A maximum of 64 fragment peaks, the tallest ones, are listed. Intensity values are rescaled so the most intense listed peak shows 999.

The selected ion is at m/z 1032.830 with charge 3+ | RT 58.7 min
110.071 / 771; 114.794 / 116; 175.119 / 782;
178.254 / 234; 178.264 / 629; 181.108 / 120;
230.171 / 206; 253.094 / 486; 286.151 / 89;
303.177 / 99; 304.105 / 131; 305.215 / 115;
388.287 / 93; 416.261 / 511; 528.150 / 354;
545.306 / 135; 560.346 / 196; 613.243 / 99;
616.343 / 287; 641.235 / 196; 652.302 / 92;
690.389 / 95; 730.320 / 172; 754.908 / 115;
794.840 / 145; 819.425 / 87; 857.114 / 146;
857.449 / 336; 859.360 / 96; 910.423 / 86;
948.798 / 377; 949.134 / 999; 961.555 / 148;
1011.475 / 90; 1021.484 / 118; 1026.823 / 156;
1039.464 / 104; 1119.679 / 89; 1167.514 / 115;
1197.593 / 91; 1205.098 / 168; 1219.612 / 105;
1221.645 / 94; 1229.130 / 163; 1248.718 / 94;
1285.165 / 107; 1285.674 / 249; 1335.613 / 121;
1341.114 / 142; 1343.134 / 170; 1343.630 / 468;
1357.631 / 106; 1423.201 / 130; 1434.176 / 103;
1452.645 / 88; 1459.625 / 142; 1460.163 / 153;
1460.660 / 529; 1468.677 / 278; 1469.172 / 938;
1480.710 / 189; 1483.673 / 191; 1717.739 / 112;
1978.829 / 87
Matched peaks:
m/z 110.071: immonium H
m/z 175.119: y_1
m/z 253.094: b_2
m/z 286.151: y_2-NH3
m/z 303.177: y_2
m/z 305.215: intact tag
m/z 416.261: y_3
m/z 528.150: b_4
m/z 545.306: y_4
m/z 560.346: y_7²⁺
m/z 613.243: a_5
m/z 616.343: y_5
m/z 641.235: b_5
m/z 690.389: y_9²⁺
m/z 730.320: b_11²⁺
m/z 754.908: y_10²⁺
m/z 794.840: b_12²⁺
m/z 819.425: y_11²⁺
m/z 859.360: b_13²⁺
m/z 910.423: b_7
m/z 948.798: y_20³⁺
m/z 949.134: y_20³⁺ 13C
m/z 1011.475: a_8
m/z 1026.823: parent-H2O³⁺
m/z 1039.464: b_8
m/z 1119.679: y_7
m/z 1167.514: b_9
m/z 1219.612: y_17-H2O²⁺
m/z 1248.718: y_8
m/z 1285.165: y_18²⁺
m/z 1285.674: y_18²⁺ 13C
m/z 1341.114: b_19²⁺
m/z 1459.625: b_11
Best match: HDC[+57.0215]DLLREQYEEEMEAK[+304.2071]AELQR [high, 99%]
PTMs: carbamidomethylation on C3 and a TMTpro tag on K17; Formula: C123[13C]7H207N35[15N]2O46S2; Theoretical neutral mass: 3095.4613 Da; Share of listed intensity explained: 54%; Bonds covered: 16 of 21; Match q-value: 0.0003; Organism: Mus musculus; Residues whose order the peaks leave open: H1-D2, C3-D4, L6-R7, Y10-E11, A16-K17

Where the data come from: Sampled organism(s): Mus musculus. Experimental condition: material: heart. Enzyme used for proteolysis: trypsin. MS2 spectra: HCD, acquired on Orbitrap Fusion Lumos.